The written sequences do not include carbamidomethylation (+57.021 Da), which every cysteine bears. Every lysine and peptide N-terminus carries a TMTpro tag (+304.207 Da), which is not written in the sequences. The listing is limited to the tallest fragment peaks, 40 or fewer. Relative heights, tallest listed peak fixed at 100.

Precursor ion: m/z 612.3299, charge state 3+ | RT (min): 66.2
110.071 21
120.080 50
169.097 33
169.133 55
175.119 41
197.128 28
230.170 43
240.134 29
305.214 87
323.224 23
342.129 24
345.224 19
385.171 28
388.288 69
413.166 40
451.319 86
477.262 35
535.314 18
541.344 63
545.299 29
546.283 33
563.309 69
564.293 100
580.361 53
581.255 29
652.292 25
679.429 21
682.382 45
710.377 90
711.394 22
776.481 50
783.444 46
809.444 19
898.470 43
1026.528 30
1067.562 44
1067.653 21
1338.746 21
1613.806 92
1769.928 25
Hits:
1) GGGSFVQN[Deamidated]NQPVGLR - 98%
Calculated monoisotopic mass: 1833.9658 Da
Intensity explained: 38%
Protein: Kinesin-1 heavy chain (Kif5b, Q61768)
Protein's organism: Mus musculus
Explained peaks: b5 710.377, tag ion 305.214, b4 563.309, y5 541.344, imm. F 120.080, y7 783.444, a5 682.382, y8 898.470, y1 175.119, y9 1026.528, b4-H2O 545.299, b6 809.444, y3 345.224, a4 535.314

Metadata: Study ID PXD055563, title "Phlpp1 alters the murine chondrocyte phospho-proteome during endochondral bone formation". This sample is of Mus musculus origin. Sample conditions: material: chondrocytes; extract: total protein (unenriched); fraction: 11. The enzyme used for digestion was trypsin. Data were collected on Orbitrap Fusion Lumos.